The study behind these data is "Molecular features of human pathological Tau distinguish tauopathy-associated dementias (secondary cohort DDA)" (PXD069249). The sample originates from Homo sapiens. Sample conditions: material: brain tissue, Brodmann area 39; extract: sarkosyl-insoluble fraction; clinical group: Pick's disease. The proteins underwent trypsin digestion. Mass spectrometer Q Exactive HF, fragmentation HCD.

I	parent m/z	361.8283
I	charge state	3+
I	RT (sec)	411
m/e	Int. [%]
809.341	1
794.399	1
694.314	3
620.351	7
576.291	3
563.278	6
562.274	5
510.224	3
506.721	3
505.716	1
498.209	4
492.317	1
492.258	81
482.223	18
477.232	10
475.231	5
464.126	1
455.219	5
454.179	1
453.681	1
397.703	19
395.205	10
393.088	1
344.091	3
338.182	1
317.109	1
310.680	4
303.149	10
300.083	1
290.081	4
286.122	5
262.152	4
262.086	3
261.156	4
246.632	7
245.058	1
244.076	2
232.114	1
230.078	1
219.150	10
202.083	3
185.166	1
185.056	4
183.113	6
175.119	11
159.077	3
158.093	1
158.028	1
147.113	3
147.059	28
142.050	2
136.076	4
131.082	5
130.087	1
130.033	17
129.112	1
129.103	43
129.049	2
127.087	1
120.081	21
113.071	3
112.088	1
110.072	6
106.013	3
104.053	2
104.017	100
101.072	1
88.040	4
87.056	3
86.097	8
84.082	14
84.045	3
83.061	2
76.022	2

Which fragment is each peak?
imm. K-NH3: 84.08
imm. D: 88.04
imm. R-NH3: 112.09
imm. R: 129.11
imm. Y: 136.08
a1: 147.06
y1-NH3: 158.09
y1: 175.12
y4 2+: 246.63
a2: 262.09
b2: 290.08
y5 2+: 310.68
y2: 338.18
y3: 395.21
y6 2+: 397.70
y7 2+: 455.22
b3: 464.13
y4-NH3: 475.23
y4: 492.26
y5: 620.35
y6: 794.40

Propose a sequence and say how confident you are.
C(+71.04)DC(+71.04)KPGYR
Confidence: near certain, 99%

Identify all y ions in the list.
y1, y2, y3, y4, y5, y6 and y7.